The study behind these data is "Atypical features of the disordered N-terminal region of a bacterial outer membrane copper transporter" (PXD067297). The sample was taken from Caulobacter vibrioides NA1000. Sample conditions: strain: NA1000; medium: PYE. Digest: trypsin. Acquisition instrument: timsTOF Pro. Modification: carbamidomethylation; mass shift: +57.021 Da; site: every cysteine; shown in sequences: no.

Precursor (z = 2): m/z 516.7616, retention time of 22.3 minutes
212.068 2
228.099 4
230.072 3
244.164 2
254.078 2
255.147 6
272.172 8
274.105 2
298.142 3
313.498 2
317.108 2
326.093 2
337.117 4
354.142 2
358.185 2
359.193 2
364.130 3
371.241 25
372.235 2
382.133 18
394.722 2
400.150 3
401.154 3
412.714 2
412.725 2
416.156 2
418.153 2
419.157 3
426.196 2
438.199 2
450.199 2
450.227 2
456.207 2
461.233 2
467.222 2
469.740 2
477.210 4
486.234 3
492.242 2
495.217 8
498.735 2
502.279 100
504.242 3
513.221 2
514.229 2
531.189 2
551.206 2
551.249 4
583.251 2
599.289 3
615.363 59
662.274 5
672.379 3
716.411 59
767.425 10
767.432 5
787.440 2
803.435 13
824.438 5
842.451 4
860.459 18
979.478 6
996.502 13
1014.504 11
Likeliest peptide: GDGSTIMVPR
Certainty: 0.99
Alternative assignments: none
PTMs: none; Theoretical neutral mass: 1031.5070 Da; Precursor mass error: +1.6 ppm; Matched intensity: 65%; Backbone bonds with an ion: 7 of 9; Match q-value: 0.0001; Protein match: Flagellar M-ring protein (fliF, Q04954); Protein's organism: Caulobacter vibrioides; Order taken from the database: G1-D2, P9-R10
Explained peaks:
212.068 2 b3-18
228.099 4 n/a
230.072 3 n/a
244.164 2 n/a
254.078 2 n/a
255.147 6 y2-17
272.172 8 y2
274.105 2 n/a
298.142 3 n/a
313.498 2 n/a
317.108 2 b4
326.093 2 n/a
337.117 4 n/a
354.142 2 n/a
358.185 2 n/a
359.193 2 int(GSTI)
364.130 3 n/a
371.241 25 y3
372.235 2 n/a
382.133 18 n/a
394.722 2 n/a
400.150 3 b5-18
401.154 3 n/a
412.714 2 n/a
412.725 2 n/a
416.156 2 n/a
418.153 2 b5
419.157 3 n/a
426.196 2 n/a
438.199 2 n/a
450.199 2 n/a
450.227 2 n/a
456.207 2 n/a
461.233 2 n/a
467.222 2 n/a
469.740 2 n/a
477.210 4 n/a
486.234 3 n/a
492.242 2 n/a
495.217 8 n/a
498.735 2 n/a
502.279 100 y4
504.242 3 n/a
513.221 2 b6-18
514.229 2 n/a
531.189 2 n/a
551.206 2 n/a
551.249 4 n/a
583.251 2 n/a
599.289 3 n/a
615.363 59 y5
662.274 5 b7
672.379 3 n/a
716.411 59 y6
767.425 10 n/a
767.432 5 n/a
787.440 2 n/a
803.435 13 y7
824.438 5 n/a
842.451 4 y8-18
860.459 18 y8
979.478 6 n/a
996.502 13 n/a
1014.504 11 n/a